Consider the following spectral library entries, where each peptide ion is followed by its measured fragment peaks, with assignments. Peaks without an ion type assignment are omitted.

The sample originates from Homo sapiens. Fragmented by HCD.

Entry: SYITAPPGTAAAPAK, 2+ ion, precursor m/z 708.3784
129.10  18 = y1-H2O+
136.08  128 = immonium Y
147.11  39 = y1+
155.08  18 = internal PG
169.10  12 = internal AP
173.09  28 = internal TA
187.14  15 = internal IT-CO
197.13  65 = internal IT-H2O
201.12  32 = y2-NH3+
212.10  49 = internal GTA-H2O
215.14  72 = internal IT
223.11  362 = a2+
230.11  61 = internal GTA
251.10  356 = b2+
268.16  44 = internal ITA-H2O
286.18  17 = internal ITA
297.19  42 = y3-H2O+
315.20  124 = y3+
327.16  13 = internal PGTA
353.18  13 = internal PPGT
364.19  69 = b3+
386.24  33 = y4+
424.22  27 = internal PPGTA
440.75  299 = y10++
447.22  150 = b4-H2O+
457.28  30 = y5+
465.23  69 = b4+
467.26  14 = y11-H2O++
469.24  13 = internal PGTAAA
495.26  80 = internal PPGTAA
518.26  102 = b5-H2O+
536.28  31 = b5+
686.38  34 = y8+
783.44  117 = y9+
880.49  999 = y10+
951.53  119 = y11+
1052.57  139 = y12+
1165.65  29 = y13+
Conf.: 0.99

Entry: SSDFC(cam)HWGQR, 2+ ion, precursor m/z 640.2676
120.08  192 = immonium F
133.04  98 = immonium C(cam)
147.08  234 = a2+
157.06  178 = b2-H2O+
158.09  46 = y1-NH3+
175.07  158 = b2+
175.12  473 = y1+
203.07  43 = internal SD
235.11  158 = internal DF-CO
263.10  41 = internal DF
272.09  436 = b3-H2O+
286.15  56 = y2-NH3+
290.10  671 = b3+
296.15  61 = internal HW-CO
298.10  172 = internal C(cam)H
303.18  95 = y2+
308.11  40 = internal FC(cam)
324.15  83 = internal HW
342.17  265 = y5++
350.13  44 = internal SDF
360.20  767 = y3+
409.17  128 = a4+
413.67  39 = y6-NH3++
422.19  197 = y6++
437.17  76 = b4+
445.16  58 = internal FC(cam)H
484.18  83 = internal C(cam)HW
495.72  180 = y7++
509.23  44 = internal HWGQ
529.25  107 = y4-NH3+
546.28  967 = y4+
553.23  104 = y8++
560.19  45 = internal DFC(cam)H
596.75  125 = y9++
631.26  43 = parent-H2O++
666.31  86 = y5-NH3+
683.34  999 = y5+
706.26  107 = a6+
734.26  97 = b6+
826.34  91 = y6-NH3+
843.37  694 = y6+
990.44  302 = y7+
1105.46  208 = y8+
Conf.: 0.99